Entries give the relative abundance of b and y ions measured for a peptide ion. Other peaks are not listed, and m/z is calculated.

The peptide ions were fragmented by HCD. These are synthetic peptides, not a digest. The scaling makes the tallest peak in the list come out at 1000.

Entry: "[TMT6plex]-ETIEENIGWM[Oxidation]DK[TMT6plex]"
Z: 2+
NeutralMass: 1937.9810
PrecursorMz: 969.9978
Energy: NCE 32
MZ: [359.213,376.276,460.260,491.303,573.345,638.338,702.387,824.417,831.430,881.439,945.473,994.523,1058.557,1108.566,1115.578,1237.608,1301.657]
rel: [296,1000,259,185,259,74,296,37,259,222,370,74,296,74,111,37,74]
ann: ["b1","y1","b2","y2","b3","y3","b4","y4","b5","y5","b6","y6","b7","y7","b8","y8","b9"]

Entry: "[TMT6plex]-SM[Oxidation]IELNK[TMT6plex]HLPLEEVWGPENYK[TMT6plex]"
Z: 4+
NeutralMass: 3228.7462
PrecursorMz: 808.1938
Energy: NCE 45
MZ: [317.202,376.276,440.242,464.238,476.608,514.302,539.339,546.653,577.322,627.362,645.878,653.382,670.376,706.364,714.408,766.428,770.950,782.425,819.448,879.477,933.491,936.499,940.539,1005.061,1122.578]
rel: [140,1000,70,70,150,60,420,20,80,20,410,510,20,100,410,30,160,200,40,280,50,290,40,30,80]
ann: ["b1","y1","y5^2","b2","b8^3","b9^3","y2","b10^3","b3","b12^3","b7^2","y3","b13^3","b4","b8^2","y15^3","b9^2","y4","b5","y5","b6","y6","b12^2","b13^2","y7"]

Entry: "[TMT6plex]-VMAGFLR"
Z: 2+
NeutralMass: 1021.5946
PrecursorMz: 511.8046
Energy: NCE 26
MZ: [175.119,288.203,329.239,435.271,460.279,492.293,531.316,588.338,694.370,735.406,848.490]
rel: [1000,40,320,10,80,30,40,90,130,270,200]
ann: ["y1","y2","b1","y3","b2","y4","b3","b4","y6","b5","b6"]

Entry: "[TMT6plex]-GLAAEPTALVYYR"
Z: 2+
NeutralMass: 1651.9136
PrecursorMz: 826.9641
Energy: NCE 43
MZ: [175.119,287.192,338.182,400.276,471.313,501.246,542.350,600.314,671.393,713.398,768.445,784.435,869.493,885.483,940.530,982.536,1053.614,1111.578,1182.615,1253.652,1366.737]
rel: [460,630,120,520,590,120,490,80,1000,40,30,70,110,20,190,310,60,20,40,50,10]
ann: ["y1","b1","y2","b2","b3","y3","b4","y4","b5","y5","b6","y6","b7","y7","b8","y8","b9","y9","y10","y11","y12"]

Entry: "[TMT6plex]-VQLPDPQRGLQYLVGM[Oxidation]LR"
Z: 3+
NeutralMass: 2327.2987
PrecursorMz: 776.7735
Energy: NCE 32
MZ: [175.119,329.239,457.297,570.381,582.340,731.422,773.930,782.461,812.954,869.496,879.970,919.030,947.541,1000.541,1021.059,1165.640]
rel: [45,75,75,104,30,15,1000,911,30,30,30,30,30,30,15,15]
ann: ["y1","b1","b2","b3","b8^2","b11^2","y13^2","b5","b12^2","b13^2","y15^2","b14^2","b15^2","y17^2","b16^2","y10"]

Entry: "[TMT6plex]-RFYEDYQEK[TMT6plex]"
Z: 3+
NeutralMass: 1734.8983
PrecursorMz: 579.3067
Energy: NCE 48
MZ: [193.639,267.173,348.705,376.276,386.271,398.724,413.226,470.740,505.318,533.340,552.272,633.377,696.403,796.440,825.446,940.473,1103.536]
rel: [310,50,70,610,170,30,250,1000,430,40,30,140,30,70,90,250,20]
ann: ["b1^2","b2^2","b3^2","y1","b1","y4^2","b4^2","b5^2","y2","b2","b6^2","y3","b3","y4","b4","b5","b6"]

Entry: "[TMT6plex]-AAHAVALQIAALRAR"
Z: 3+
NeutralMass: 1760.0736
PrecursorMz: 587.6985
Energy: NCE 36
MZ: [175.119,246.156,255.155,290.674,301.207,329.211,340.208,372.244,375.727,385.753,402.257,432.269,449.783,496.298,506.325,509.303,515.341,541.843,552.840,580.340,586.378,588.359,591.378,626.896,657.415,679.409,680.419,695.425,730.944,750.446,758.470,770.500,793.988,863.530,898.558,991.589,1011.642,1082.679,1181.748]
rel: [210,40,390,620,70,20,440,110,800,50,20,110,50,190,40,170,20,40,30,180,70,1000,50,80,180,110,30,100,80,110,60,120,70,70,80,20,30,50,20]
ann: ["y1","y2","b3^2","b4^2","b1","y6^2","b5^2","b2","b6^2","y7^2","y3","b7^2","y8^2","b8^2","y9^2","b3","y4","y10^2","b9^2","b4","y5","b10^2","y11^2","y12^2","y6","b5","b12^2","y13^2","y14^2","b6","b13^2","y7","b14^2","b7","y8","b8","y9","y10","y11"]

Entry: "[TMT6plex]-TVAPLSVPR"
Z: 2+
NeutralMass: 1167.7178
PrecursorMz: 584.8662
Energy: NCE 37
MZ: [175.119,272.172,331.218,334.708,371.240,430.286,458.272,501.323,571.356,598.376,668.409,711.460,739.446,798.492,838.515,897.561]
rel: [240,420,470,20,70,460,70,1000,30,50,370,210,250,460,240,130]
ann: ["y1","y2","b1","y6^2","y3","b2","y4","b3","y5","b4","y6","b5","y7","b6","y8","b7"]

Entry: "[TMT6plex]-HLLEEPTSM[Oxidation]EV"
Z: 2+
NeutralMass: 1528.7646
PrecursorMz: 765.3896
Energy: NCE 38
MZ: [118.086,247.129,367.229,394.164,426.245,474.771,480.313,481.196,525.295,568.811,593.397,679.297,722.440,851.482,948.535,1049.583,1136.615]
rel: [30,30,400,60,250,120,450,30,30,20,400,60,540,1000,50,90,30]
ann: ["y1","y2","b1","y3","b5^2","b6^2","b2","y4","b7^2","b8^2","b3","y6","b4","b5","b6","b7","b8"]

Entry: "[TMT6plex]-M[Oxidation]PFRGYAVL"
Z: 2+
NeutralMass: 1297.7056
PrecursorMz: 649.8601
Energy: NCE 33
MZ: [132.102,231.170,377.206,389.218,417.728,499.260,534.779,584.313,621.327,678.393,825.462,922.515,1068.550,1167.618]
rel: [140,360,890,250,70,120,440,910,60,50,30,1000,50,30]
ann: ["y1","y2","b1","b4^2","b5^2","b6^2","b7^2","b8^2","b3","y6","y7","y8","b7","b8"]

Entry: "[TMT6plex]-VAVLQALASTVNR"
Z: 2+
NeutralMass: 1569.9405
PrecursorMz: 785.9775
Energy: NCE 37
MZ: [175.119,289.162,329.239,388.230,400.276,489.278,499.344,576.310,612.428,647.347,740.487,760.431,811.524,831.468,924.608,959.527,995.645,1072.611,1082.677,1171.679,1242.716]
rel: [370,80,920,70,1000,60,910,130,490,210,420,210,550,360,240,450,180,600,70,380,860]
ann: ["y1","y2","b1","y3","b2","y4","b3","y5","b4","y6","b5","y7","b6","y8","b7","y9","b8","y10","b9","y11","y12"]

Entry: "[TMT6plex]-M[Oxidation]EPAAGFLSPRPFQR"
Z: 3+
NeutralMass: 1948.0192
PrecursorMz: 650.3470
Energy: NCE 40
MZ: [175.119,274.153,303.178,377.206,400.730,444.246,450.246,500.788,506.248,547.299,574.322,602.833,638.352,673.870,674.338,701.871,722.396,745.375,750.398,786.918,800.453,802.397,887.485,949.465,1000.569,1204.659,1275.696,1346.733,1443.786,1572.828]
rel: [699,12,48,60,169,84,24,36,169,566,36,72,108,60,120,36,1000,36,36,181,96,205,72,60,36,36,24,12,36,12]
ann: ["y1","y4^2","y2","b1","y6^2","y7^2","y3","y8^2","b2","y4","y9^2","y10^2","y11^2","y12^2","b4","b11^2","y13^2","b5","b12^2","y14^2","y6","b6","y7","b7","y8","y10","y11","y12","y13","y14"]

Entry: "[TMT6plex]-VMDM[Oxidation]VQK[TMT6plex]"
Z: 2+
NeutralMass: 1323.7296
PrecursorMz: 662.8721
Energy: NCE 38
MZ: [329.239,376.276,460.279,504.334,575.306,603.403,722.341,750.438,821.410,865.465,949.468,996.506]
rel: [684,408,263,382,1000,224,53,105,39,26,39,66]
ann: ["b1","y1","b2","y2","b3","y3","b4","y4","b5","y5","b6","y6"]

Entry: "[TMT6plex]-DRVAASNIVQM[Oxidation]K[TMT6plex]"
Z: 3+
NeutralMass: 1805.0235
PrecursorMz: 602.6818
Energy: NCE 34
MZ: [251.153,262.159,326.189,336.206,345.197,371.724,375.723,376.276,415.240,472.262,501.298,523.311,528.804,578.338,600.367,642.367,651.370,653.374,671.404,715.885,731.424,742.441,750.438,829.473,943.516,1056.600,1155.668]
rel: [40,10,60,20,60,20,30,360,70,950,10,210,1000,720,20,270,270,20,20,20,10,20,110,20,190,100,60]
ann: ["b2^2","y2^2","y3^2","b4^2","b1","b5^2","y4^2","y1","b6^2","b7^2","b2","y2","b8^2","b9^2","b3","b10^2","y3","y10^2","b4","b11^2","y11^2","b5","y4","b6","b7","b8","b9"]